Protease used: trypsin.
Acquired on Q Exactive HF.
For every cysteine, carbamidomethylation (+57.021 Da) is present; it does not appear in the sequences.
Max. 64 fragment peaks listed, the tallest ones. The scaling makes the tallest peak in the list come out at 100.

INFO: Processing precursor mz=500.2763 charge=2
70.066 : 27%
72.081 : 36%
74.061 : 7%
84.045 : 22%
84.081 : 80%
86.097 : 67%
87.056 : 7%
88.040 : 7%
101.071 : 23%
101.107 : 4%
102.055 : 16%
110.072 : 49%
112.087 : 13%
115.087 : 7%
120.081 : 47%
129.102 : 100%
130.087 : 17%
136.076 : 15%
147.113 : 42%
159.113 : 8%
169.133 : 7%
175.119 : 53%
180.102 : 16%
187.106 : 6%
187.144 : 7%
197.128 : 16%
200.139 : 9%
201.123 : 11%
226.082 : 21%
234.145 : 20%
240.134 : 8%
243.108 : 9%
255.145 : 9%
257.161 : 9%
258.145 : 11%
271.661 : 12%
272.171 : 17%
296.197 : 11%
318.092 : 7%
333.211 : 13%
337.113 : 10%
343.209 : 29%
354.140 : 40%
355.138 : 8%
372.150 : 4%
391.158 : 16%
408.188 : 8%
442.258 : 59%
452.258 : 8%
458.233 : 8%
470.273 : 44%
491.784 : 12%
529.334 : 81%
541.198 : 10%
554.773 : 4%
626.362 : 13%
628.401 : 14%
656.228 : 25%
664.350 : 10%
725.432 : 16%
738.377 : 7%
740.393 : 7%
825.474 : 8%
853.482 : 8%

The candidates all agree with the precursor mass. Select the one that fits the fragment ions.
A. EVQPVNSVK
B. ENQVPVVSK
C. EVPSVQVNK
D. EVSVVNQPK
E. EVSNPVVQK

B
Looking at matched b and y ions, we get 2 for A, 6 for B, 1 for C, 1 for D and 1 for E.

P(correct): 99%
Fragment ions: 147.113 (y1), 234.145 (y2), 333.211 (y3), 529.334 (y5), 628.401 (y6), 372.150 (b3), 129.102 (y1-H2O), 130.087 (y1-NH3), 853.482 (y8-NH3), 226.082 (b2-H2O), 354.140 (b3-H2O), 102.055 (a1), 296.197 (internal-VPV), 70.066 (Imm-P), 72.081 (Imm-V), 84.045 (Imm-E-H2O), 84.081 (Imm-K-NH3), 87.056 (Imm-N), 101.071 (Imm-Q), 101.107 (Imm-K)